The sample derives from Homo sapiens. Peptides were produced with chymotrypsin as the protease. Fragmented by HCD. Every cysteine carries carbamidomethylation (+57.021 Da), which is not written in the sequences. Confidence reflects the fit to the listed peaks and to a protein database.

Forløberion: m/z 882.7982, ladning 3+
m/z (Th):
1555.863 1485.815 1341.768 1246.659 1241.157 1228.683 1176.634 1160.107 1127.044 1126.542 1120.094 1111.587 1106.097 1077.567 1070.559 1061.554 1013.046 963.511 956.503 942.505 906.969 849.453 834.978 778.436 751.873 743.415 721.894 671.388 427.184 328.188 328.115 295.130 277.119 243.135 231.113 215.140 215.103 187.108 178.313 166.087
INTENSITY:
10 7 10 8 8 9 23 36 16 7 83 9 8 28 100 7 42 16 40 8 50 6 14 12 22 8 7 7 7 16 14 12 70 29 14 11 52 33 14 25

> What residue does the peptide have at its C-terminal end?
Residue: phenylalanine (F).

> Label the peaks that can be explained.
166.087 y1
295.130 y2
1111.587 y20(2+)
1160.107 y21(2+)
215.103 b2
328.188 b3
1246.659 b11
721.894 b13(2+)
1555.863 b14
778.436 b14(2+)
834.978 b15(2+)
1013.046 b19(2+)
1070.559 b20(2+)
1120.094 b21(2+)
1176.634 b22(2+)
1241.157 b23(2+)
277.119 y2-H2O
1061.554 b20-H2O(2+)
187.108 a2
215.140 internal LE-CO
243.135 internal LE
328.115 internal PDD
427.184 internal PDDV

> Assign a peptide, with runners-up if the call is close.
DVIPTDIHQRAPVILGSPDDVLEF (near certain)

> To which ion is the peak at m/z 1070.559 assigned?
mz=1070.559; ion=b20(2+); description=the first 20 residues (DVIPTDIHQRAPVILGSPDD), charge 2+

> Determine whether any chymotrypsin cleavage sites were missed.
The count is 2, after L15 and L22.